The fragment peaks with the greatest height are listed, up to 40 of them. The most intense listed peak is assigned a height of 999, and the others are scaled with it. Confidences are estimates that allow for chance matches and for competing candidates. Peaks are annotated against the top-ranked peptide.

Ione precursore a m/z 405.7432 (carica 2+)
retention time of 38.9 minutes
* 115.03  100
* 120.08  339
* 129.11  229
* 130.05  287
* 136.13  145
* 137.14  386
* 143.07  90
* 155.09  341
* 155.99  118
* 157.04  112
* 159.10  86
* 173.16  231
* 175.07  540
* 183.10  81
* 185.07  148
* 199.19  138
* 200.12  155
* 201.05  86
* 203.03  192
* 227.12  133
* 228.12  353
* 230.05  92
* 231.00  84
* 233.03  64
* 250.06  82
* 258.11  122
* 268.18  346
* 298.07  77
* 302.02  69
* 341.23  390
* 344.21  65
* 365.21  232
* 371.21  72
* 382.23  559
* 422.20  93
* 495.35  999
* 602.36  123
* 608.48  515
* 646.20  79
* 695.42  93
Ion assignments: 155.09 -> y1 +K[Label:13C(6)15N(2)], 268.18 -> y2 +L, 382.23 -> y3 +N, 495.35 -> y4 +I, 608.48 -> y5 +L, 695.42 -> y6 +S, 203.03 -> b2 +DS, 137.14 -> y1-18, 365.21 -> y3-17, 185.07 -> b2-18, 298.07 -> b3-18, 175.07 -> a2
Candidate sequences:
1. DSLINLK[Label:13C(6)15N(2)], secure
Modified residues: a heavy SILAC label on K7
Elemental formula: C29[13C]6H63N7[15N]2O12
Calculated mass: 809.4738 Da
Precursor error: -2.4 ppm
Matched intensity: 52%
Cleavages seen: 6 of 6
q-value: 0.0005
Source protein: CDGSH iron-sulfur domain-containing protein 2 (CISD2, Q8N5K1)
Order not fixed by the main ion series: none

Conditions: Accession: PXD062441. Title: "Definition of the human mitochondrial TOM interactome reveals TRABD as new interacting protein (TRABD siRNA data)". Species of origin: Homo sapiens. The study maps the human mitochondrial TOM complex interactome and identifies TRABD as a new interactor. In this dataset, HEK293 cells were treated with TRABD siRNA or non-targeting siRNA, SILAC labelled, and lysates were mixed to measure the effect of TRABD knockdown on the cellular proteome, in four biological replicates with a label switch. Sample conditions: strain: HEK293 Flp-In T-REx; material: whole cell lysate; medium: SILAC DMEM high glucose with 10% dialyzed FBS; time: 72 h after siRNA transfection; silac mix: TRABD siRNA versus non-targeting siRNA. The digestion used trypsin. Precursors were fragmented using HCD; instrument: Orbitrap Ascend. MS2 resolution: low (0.5 m/z tolerance).